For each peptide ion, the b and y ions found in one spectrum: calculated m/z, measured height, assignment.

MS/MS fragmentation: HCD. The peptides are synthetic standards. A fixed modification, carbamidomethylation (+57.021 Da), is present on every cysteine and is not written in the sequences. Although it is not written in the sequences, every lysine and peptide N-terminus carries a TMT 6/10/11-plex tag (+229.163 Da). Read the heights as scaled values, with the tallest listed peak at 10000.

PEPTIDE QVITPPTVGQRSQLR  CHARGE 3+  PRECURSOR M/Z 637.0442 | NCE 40
175.119	7500 <y1>
288.203	600 <y2>
330.201	100 <y5++>
358.229	8901 <b1>
394.230	200 <y6++>
416.262	600 <y3>
422.741	300 <y7++>
457.297	10000 <b2>
472.275	500 <y8++>
503.294	1801 <y4>
522.799	400 <y9++>
570.381	7300 <b3>
619.852	6099 <y11++>
659.395	200 <y5>
670.376	1899 <y12++>
671.429	8101 <b4>
703.919	200 <b11++>
726.918	2200 <y13++>
747.435	200 <b12++>
776.452	2500 <y14++>
787.453	400 <y6>
811.465	1000 <b13++>
844.475	800 <y7>
868.007	900 <b14++>
943.543	300 <y8>
966.582	500 <b7>
1044.591	300 <y9>
1141.644	1100 <y10>
1238.696	2300 <y11>
1250.731	400 <b10>
1339.744	500 <y12>
1452.828	200 <y13>
1551.897	300 <y14>

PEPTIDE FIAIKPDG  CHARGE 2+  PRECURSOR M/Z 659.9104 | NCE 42
191.066	100 <y2>
288.119	1200 <y3>
377.239	8398 <b1>
490.323	5898 <b2>
516.354	2500 <b5++>
561.360	10000 <b3>
622.394	2700 <b7++>
645.377	3101 <y4>
674.444	4600 <b4>
758.461	900 <y5>
829.498	1400 <y6>
942.582	800 <y7>

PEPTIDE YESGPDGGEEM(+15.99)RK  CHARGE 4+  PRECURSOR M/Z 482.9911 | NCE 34
340.210	700 <y3++>
376.276	700 <y1>
404.731	700 <y4++>
421.878	8501 <y9+++>
440.885	1500 <y10+++>
469.252	500 <y5++>
497.763	1100 <y6++>
522.276	8101 <b2>
526.274	8701 <y7++>
583.787	10000 <y8++>
609.308	1899 <b3>
632.314	5898 <y9++>
660.824	1400 <y10++>
666.330	2800 <b4>
704.340	2100 <y11++>

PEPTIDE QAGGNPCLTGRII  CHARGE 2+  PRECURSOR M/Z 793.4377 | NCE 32
245.186	400 <y2>
358.229	7100 <b1>
429.266	3799 <b2>
458.309	1000 <y4>
486.287	900 <b3>
543.309	1000 <b4>
559.356	1300 <y5>
657.352	8101 <b5>
671.348	10000 <b11++>
672.440	500 <y6>
727.890	4800 <b12++>
754.405	500 <b6>
914.435	1600 <b7>
929.524	3501 <y8>
1027.519	1600 <b8>
1043.567	500 <y9>
1100.588	800 <y10>
1128.567	900 <b9>
1157.609	2600 <y11>
1228.647	3701 <y12>

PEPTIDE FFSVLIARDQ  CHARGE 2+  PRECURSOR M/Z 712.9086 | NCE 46
147.076	700 <y1>
262.103	1300 <y2>
377.239	4500 <b1>
418.204	1000 <y3>
489.242	800 <y4>
524.307	3301 <b2>
582.361	300 <b8++>
602.326	700 <y5>
611.339	10000 <b3>
710.407	7998 <b4>
715.410	800 <y6>
814.478	400 <y7>
823.492	4199 <b5>
901.510	800 <y8>
936.576	600 <b6>
1007.613	500 <b7>
1048.579	900 <y9>

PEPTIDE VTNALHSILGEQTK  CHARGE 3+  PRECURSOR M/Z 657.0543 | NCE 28
329.239	100 <b1>
376.276	1500 <y1>
433.258	4199 <b6++>
452.769	200 <y6++>
476.774	10000 <b7++>
533.316	4600 <b8++>
544.329	300 <b3>
552.827	100 <y8++>
589.858	6602 <b9++>
605.382	2300 <y3>
615.366	1000 <b4>
618.369	1899 <b10++>
621.356	1400 <y9++>
682.890	2600 <b11++>
728.450	3000 <b5>
734.425	1400 <y4>
746.920	1500 <b12++>
791.446	7700 <y5>
797.444	300 <b13++>
820.962	100 <y13++>
865.509	500 <b6>
904.530	3601 <y6>
952.541	100 <b7>
1017.614	700 <y7>
1104.646	900 <y8>

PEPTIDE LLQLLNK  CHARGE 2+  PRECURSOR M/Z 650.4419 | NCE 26
343.254	10000 <b1>
376.276	4800 <y1>
456.338	6699 <b2>
490.319	4800 <y2>
584.397	6201 <b3>
603.403	5801 <y3>
697.481	4800 <b4>
716.487	5000 <y4>
810.565	4500 <b5>
844.545	5298 <y5>
924.608	1200 <b6>
957.629	7402 <y6>

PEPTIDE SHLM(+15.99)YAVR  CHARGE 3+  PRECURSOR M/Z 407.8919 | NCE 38
175.119	3201 <y1>
227.634	2100 <b2++>
274.187	900 <y2>
284.176	1100 <b3++>
317.202	4500 <b1>
345.224	1801 <y3>
357.694	900 <b4++>
454.261	10000 <b2>
508.288	3501 <y4>
567.345	900 <b3>
655.323	300 <y5>
768.407	200 <y6>